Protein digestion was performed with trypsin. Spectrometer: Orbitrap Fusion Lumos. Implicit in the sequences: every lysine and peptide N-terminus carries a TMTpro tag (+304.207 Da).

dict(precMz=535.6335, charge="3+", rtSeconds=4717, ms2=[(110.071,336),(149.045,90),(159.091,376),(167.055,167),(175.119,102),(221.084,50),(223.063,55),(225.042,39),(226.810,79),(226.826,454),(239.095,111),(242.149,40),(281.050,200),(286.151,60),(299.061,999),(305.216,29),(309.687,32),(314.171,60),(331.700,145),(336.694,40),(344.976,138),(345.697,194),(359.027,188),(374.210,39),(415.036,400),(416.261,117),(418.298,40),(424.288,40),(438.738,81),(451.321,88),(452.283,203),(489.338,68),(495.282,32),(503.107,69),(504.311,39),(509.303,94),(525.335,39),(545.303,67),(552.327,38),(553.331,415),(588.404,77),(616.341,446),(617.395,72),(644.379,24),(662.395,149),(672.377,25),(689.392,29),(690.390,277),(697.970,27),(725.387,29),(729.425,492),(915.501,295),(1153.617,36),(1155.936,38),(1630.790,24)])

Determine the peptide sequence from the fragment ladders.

The precursor is at m/z 535.6335, its charge is 3+, and its neutral mass is 1603.879 Da.

y series (read from the C-terminus; start 19.018, water plus a proton):
y1 175.119: +156.101 = R
y3 416.261: +241.142 = perhaps L/I + Q (order unknown)
y4 545.303: +129.042 = E
y5 616.341: +71.038 = A
y6 729.425: +113.084 = L/I
y7 915.501: +186.076 = W
y9 1153.617: +238.116 = perhaps H + T (order unknown)
From the end of the y ladder to the whole peptide (MH+): 451.27 = F with the terminal +304.21

b ladder, starting at 1.007 for a proton, read from the N-terminus:
b1 452.283: +451.276 = F with the terminal +304.21
b2 553.331: +101.048 = T
b3 690.390: +137.059 = H

That gives FTHWLAE[gap 241.142]R; these steps do not settle the rest. L is written for L/I.

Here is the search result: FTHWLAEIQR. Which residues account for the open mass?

IQ weighs 241.143, for the gap of 241.142.
The whole peptide comes to 1603.880 Da, against 1603.879 measured.

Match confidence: firm
Fragment ions: 729.425 is y6, 616.341 is y5, 553.331 is b2, 159.091 is imm. W, 110.071 is imm. H, 915.501 is y7, 690.390 is b3, 452.283 is b1, 345.697 is b3 2+, 662.395 is a3, 416.261 is y3, 175.119 is y1, 438.738 is b4 2+, 545.303 is y4, 286.151 is y2-NH3, 314.171 is int. LAE, 424.288 is a1, 336.694 is b3-H2O 2+, 242.149 is int. IQ, 525.335 is a2, 1153.617 is y9, 495.282 is b5 2+, 305.216 is intact tag, 672.377 is b3-H2O